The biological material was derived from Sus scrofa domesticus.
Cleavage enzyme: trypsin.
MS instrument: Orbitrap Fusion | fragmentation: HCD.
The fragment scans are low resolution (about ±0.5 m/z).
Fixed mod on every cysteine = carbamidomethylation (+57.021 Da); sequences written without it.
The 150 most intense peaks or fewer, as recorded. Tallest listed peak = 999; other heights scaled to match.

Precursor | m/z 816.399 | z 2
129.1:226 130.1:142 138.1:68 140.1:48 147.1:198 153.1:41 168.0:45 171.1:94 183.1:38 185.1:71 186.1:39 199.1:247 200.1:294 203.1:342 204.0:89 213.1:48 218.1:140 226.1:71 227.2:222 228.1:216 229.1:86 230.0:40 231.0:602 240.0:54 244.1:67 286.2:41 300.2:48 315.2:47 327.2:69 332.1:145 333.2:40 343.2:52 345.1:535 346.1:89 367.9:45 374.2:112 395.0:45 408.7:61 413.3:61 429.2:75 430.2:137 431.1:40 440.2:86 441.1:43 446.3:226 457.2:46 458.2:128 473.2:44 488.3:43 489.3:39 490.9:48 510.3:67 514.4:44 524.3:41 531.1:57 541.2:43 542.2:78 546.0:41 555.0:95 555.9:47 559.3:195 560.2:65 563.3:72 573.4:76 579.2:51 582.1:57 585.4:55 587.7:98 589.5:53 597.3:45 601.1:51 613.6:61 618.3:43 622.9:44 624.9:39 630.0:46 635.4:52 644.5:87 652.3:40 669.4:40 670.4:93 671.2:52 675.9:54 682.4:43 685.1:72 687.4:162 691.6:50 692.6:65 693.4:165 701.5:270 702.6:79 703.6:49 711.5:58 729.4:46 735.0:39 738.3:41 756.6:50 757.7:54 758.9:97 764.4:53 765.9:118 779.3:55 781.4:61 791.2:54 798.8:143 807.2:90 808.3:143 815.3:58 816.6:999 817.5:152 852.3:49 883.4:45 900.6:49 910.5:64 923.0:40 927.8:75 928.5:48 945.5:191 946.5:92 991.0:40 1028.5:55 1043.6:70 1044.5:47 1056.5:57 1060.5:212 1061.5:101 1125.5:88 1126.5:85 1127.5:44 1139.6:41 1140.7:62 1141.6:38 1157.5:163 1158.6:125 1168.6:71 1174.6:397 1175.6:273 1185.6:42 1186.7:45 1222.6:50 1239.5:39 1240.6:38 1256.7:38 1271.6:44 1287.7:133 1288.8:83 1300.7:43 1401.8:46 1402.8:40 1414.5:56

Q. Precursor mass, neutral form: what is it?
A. The neutral mass is 1630.783 Da, from (m/z − 1.00728) × 2.

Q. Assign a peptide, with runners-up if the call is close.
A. TENLNDEEKLNNAK
Certainty: 99%

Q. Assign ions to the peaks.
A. 129.1 y1-H2O | 147.1 y1 | 200.1 y2-H2O | 203.1 a2 | 213.1 b2-H2O | 218.1 y2 | 231.0 b2 | 315.2 y3-NH3 | 327.2 b3-H2O | 332.1 y3 | 345.1 b3 | 429.2 y4-NH3 | 430.2 a4 | 440.2 b4-H2O | 446.3 y4 | 458.2 b4 | 559.3 y5 | 560.2 y5 isotope | 644.5 y11 2+ | 670.4 b6-NH3 or y6-NH3 | 687.4 y6 or b6 | 701.5 y12 2+ | 765.9 y13 2+ | 945.5 y8 | 946.5 y8 isotope | 1056.5 b9-NH3 | 1060.5 y9 | 1061.5 y9 isotope | 1168.6 b10-H2O | 1174.6 y10 | 1175.6 y10 isotope | 1186.7 b10 | 1287.7 y11 | 1288.8 y11 isotope | 1300.7 b11 | 1401.8 y12 | 1402.8 y12 isotope | 1414.5 b12

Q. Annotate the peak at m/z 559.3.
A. m/z 559.3 is identified as y5, representing the last 5 residues (LNNAK), charge 1+.

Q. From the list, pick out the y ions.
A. y1, y2, y3, y4, y5, y8, y9, y10, y11, y12 and y13.

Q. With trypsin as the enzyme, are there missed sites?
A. It contains 1, located after K9.